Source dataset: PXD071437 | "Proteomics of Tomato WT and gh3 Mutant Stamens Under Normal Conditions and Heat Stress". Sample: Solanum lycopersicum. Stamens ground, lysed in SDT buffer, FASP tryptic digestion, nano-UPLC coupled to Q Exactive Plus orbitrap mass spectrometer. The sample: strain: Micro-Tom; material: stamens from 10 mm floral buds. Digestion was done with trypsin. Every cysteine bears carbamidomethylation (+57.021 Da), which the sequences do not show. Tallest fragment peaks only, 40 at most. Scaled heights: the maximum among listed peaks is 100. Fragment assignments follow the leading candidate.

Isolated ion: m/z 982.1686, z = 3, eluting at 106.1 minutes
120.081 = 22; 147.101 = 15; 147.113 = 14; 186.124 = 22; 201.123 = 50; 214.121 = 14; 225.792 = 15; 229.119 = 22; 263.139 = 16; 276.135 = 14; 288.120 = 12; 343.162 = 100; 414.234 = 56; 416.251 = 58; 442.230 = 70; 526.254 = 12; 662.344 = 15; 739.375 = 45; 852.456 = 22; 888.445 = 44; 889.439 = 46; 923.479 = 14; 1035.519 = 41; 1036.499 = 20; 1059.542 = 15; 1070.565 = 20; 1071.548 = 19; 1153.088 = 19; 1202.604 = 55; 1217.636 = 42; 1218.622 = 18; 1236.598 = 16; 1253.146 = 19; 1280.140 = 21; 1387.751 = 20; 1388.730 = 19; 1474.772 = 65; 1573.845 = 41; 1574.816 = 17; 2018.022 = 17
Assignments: 147.113 y1 +K | 416.251 y4 +PAT | 739.375 y7 +GHE | 852.456 y8 +I | 1070.565 y10 +FA | 1217.636 y11 +F | 1387.751 y13 +GL | 1474.772 y14 +S | 1573.845 y15 +V | 2018.022 y19 | 1202.604 y23++ | 229.119 b2 +VE | 343.162 b3 +N | 442.230 b4 +V | 201.123 a2 | 414.234 a4 | 186.124 int(NV-CO) | 214.121 int(NV) | 288.120 int(TGE) | 120.081 imm(F)
Best hit: VENVVTGEVSDLEVSGLFFAIGHEPATK
How sure: 99%
Formula: C132H206N32O44
Theoretical neutral mass: 2943.4866 Da
Share of listed intensity explained: 65%
Backbone bonds with an ion: 14 of 27
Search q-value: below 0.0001
Source protein: Thioredoxin reductase (LOC101260797, A0A3Q7G4N1)
Protein's organism: Solanum lycopersicum
Observed mass: 2943.484 Da
Residues whose order the peaks leave open: V1-E2, T6-V9, S10-E13, G16-L17, F19-A20, G22-E24, P25-T27